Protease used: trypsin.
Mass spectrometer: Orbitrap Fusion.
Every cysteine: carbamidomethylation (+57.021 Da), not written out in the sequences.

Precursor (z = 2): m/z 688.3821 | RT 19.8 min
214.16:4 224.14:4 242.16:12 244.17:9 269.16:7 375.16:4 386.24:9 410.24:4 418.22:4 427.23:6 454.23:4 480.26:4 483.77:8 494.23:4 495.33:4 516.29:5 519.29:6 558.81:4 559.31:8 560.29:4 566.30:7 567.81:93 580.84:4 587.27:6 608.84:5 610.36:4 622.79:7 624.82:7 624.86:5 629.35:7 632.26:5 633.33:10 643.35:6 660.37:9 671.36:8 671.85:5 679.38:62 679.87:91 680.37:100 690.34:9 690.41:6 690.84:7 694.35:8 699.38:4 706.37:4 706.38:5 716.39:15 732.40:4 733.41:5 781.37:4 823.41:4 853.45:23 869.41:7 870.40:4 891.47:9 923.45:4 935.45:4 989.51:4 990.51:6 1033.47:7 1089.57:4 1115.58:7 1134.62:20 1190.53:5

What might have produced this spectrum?
QLPALHSTVGQPK
Reliability: high, 99%

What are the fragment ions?
680.37 → parent-NH3 2+ 13C
567.81 → y11 2+
679.87 → parent-NH3 2+
679.38 → parent-H2O 2+
853.45 → y8
1134.62 → y11
716.39 → y7
244.17 → y2
660.37 → b6
559.31 → y11-NH3 2+
483.77 → y9 2+
629.35 → y6
1115.58 → b11-NH3
519.29 → y10 2+
427.23 → y8 2+
643.35 → b6-NH3
224.14 → b2-H2O
558.81 → y11-H2O 2+
214.16 → a2
410.24 → b4
699.38 → y7-NH3
418.22 → y8-H2O 2+

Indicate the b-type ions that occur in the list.
b4 and b6.

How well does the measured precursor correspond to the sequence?
Calculated m/z: 688.3883; error: -8.9 ppm.

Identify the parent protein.
UBA/THIF-type NAD/FAD binding protein (NU08_2342, A0A444VZ35, Flavobacterium anhuiense), residues 65 to 77 (shared; other genes: 1).

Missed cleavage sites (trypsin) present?
None were missed.